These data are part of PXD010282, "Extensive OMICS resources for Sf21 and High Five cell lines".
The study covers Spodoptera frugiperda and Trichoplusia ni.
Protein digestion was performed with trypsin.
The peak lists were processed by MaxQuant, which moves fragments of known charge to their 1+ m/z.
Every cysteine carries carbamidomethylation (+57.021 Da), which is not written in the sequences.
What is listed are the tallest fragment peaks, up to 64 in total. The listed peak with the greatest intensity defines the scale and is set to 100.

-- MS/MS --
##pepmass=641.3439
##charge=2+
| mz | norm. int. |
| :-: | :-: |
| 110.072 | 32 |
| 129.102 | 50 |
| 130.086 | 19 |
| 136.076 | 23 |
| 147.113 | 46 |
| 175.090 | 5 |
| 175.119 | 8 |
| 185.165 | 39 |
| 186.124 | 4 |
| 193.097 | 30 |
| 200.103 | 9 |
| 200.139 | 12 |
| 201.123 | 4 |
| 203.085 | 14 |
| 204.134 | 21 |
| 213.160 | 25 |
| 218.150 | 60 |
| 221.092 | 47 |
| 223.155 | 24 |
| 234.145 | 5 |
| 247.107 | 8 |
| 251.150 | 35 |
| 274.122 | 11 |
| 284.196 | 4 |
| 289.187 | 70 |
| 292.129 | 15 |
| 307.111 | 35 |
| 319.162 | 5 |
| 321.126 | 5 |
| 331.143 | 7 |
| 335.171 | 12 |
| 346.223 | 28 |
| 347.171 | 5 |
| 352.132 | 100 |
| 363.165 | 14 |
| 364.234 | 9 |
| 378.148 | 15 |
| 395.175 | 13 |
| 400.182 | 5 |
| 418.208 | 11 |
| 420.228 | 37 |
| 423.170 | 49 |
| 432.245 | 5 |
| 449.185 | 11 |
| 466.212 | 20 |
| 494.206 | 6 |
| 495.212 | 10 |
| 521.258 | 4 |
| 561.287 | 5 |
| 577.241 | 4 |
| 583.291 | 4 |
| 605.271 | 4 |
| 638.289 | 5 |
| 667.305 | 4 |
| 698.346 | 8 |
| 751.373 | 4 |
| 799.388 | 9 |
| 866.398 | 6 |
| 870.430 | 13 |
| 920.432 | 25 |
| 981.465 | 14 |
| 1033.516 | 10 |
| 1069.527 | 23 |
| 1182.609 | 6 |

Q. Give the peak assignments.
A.
* 147.113 = y1 +K
* 204.134 = y2 +G
* 319.162 = y3 +D
* 432.245 = y4 +L
* 561.287 = y5 +E
* 698.346 = y6 +H
* 799.388 = y7 +T
* 870.430 = y8 +A
* 1069.527 = y10 +AQ
* 1182.609 = y11 +L
* 213.160 = b2 +VL
* 284.196 = b3 +A
* 129.102 = y1-H2O
* 130.086 = y1-NH3
* 186.124 = y2-H2O
* 981.465 = y9-NH3
* 583.291 = y11-NH3 2+
* 185.165 = a2
* 110.072 = H immonium

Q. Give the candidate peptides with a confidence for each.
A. VLAQATHELDGK
Posterior probability: 99%

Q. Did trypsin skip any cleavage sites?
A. The peptide contains none.